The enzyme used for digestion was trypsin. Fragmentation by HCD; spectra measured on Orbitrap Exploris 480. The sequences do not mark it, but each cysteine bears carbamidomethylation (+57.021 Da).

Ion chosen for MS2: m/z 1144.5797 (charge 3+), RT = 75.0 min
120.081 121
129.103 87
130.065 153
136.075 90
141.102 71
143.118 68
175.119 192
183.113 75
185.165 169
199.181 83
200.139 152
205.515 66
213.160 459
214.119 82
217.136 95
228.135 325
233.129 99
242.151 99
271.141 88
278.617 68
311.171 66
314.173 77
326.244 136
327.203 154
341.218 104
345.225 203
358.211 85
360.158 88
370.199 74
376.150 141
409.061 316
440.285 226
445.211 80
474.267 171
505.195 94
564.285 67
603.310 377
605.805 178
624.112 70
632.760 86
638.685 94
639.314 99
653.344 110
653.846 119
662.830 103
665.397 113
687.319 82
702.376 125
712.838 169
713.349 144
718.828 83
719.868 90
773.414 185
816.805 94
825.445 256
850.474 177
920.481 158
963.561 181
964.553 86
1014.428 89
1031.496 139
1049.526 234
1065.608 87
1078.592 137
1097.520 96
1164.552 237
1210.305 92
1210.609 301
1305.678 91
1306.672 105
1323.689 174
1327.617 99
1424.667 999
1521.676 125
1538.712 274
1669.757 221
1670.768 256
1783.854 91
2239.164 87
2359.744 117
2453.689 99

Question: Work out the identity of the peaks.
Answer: 175.119: y1 +R, 345.225: y3 +GI, 474.267: y4 +E, 603.310: y5 +E, 702.376: y6 +V, 773.414: y7 +A, 920.481: y8 +F, 1049.526: y9 +E, 1164.552: y10 +D, 1327.617: y11 +Y, 1424.667: y12 +P, 712.838: y12^2, 1538.712: y13 +N, 1669.757: y14 +M, 213.160: b2 +IV, 326.244: b3 +I, 440.285: b4 +N, 665.397: b6 +PQ, 850.474: b8 +GQ, 963.561: b9 +I, 1078.592: b10 +D, 1323.689: b13 +STG, 1521.676: y13-17, 1305.678: b13-18, 1306.672: b13-17, 185.165: a2, 200.139: internal IN-28, 214.119: internal VN, 228.135: internal IN, 242.151: internal QI, 271.141: internal GVN, 327.203: internal VIN, 341.218: internal NLI, 376.150: internal PYD, 505.195: internal PYDE, 639.314: internal PQGQID, 120.081: F immonium, 136.075: Y immonium, 1670.768: y14 iso1

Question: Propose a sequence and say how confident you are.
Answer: IVINPQGQIDSTGVNLIMNPYDEFAVEEGIR - 99%

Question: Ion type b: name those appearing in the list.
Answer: b2, b3, b4, b6, b8, b9, b10 and b13.